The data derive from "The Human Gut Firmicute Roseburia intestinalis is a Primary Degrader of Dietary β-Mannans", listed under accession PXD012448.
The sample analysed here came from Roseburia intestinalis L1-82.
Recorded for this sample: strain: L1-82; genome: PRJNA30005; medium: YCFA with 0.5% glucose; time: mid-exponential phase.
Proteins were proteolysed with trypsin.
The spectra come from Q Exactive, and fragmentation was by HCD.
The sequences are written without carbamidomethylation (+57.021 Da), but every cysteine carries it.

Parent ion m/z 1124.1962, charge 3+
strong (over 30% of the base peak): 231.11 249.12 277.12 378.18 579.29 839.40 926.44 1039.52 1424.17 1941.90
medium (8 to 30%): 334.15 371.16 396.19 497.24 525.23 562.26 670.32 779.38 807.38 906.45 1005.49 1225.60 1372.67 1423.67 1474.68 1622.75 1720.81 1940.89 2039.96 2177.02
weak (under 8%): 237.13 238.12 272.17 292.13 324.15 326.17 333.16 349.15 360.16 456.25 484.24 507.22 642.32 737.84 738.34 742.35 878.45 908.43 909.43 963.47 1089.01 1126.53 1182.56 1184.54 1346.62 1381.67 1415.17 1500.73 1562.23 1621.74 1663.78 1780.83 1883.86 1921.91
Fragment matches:
- y5, 579.29
- y6, 742.35
- y7, 839.40
- y8, 926.44
- y9, 1039.52
- y10, 1225.60
- y11, 1372.67
- y12, 1500.73
- y13, 1663.78
- y14, 1720.81
- y15, 1883.86
- y16, 1940.89
- y17, 2039.96
- y18, 2177.02
- y18 2+, 1089.01
- y24 2+, 1423.67
- b2, 249.12
- b3, 396.19
- b4, 525.23
- y5-NH3, 562.26
- y8-H2O, 908.43
- b2-H2O, 231.11
- b3-H2O, 378.18
- b4-H2O, 507.22
- a4, 497.24
- internal HV, 237.13
- internal FE, 277.12
- internal YQ, 292.13
- internal WH, 324.15
- internal FW, 334.15
- internal GYQ, 349.15
- internal PSAD, 371.16
- internal PSADL, 484.24
- internal PSADLW, 670.32
- y24 2+ iso1, 1424.17
- y16 iso1, 1941.90
ID: FTFEPSADLWHVGYGYQFWISPYPGSYR
Assignment confidence: 0.99
Elemental formula: C165H212N36O42
Error: +3.2 ppm
Intensity explained: 79%
Protein match: Beta-lactamase (RIL182_02965, C7GA96)
Taxon: Roseburia intestinalis
Measured neutral mass: 3369.567 Da
Order not fixed by the main ion series: F1-T2, P5-W10, P24-R28